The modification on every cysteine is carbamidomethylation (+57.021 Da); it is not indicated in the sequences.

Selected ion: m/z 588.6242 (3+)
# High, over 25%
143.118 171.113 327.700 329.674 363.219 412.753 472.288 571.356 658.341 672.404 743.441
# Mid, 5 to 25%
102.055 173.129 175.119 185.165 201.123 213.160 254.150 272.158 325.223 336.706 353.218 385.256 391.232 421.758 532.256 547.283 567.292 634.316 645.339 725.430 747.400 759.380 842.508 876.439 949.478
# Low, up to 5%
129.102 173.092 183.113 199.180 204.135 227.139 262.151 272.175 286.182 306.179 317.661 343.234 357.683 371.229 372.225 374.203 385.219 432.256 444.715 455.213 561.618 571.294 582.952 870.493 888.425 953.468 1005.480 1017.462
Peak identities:
y1: 175.119
y3: 432.256
y4: 547.283
y5: 634.316
y5 2+: 317.661
y6: 747.400
y6 2+: 374.203
y7: 876.439
y8: 1005.480
b3: 385.219
b4: 532.256
b5: 645.339
b6: 759.380
b7: 888.425
b7 2+: 444.715
b8: 1017.462
b8-CH4SO: 953.468
p-CH4SO 3+: 567.292
p-NH3 3+: 582.952
Imm-E: 102.055
Peptide: RLDM[+15.9949]LNEELSDKER
Conf.: 90%
Mods: oxidation on M4; Molecular formula: C71H122N22O28S; Monoisotopic mass: 1762.8520 Da; Precursor mass error: -0.7 ppm; Matched intensity: 13%; Bonds covered: 10 of 13; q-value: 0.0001; Measured neutral mass: 1762.851 Da

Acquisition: Digestion enzyme: trypsin. Which instrument and fragmentation? Orbitrap Exploris 480 and HCD.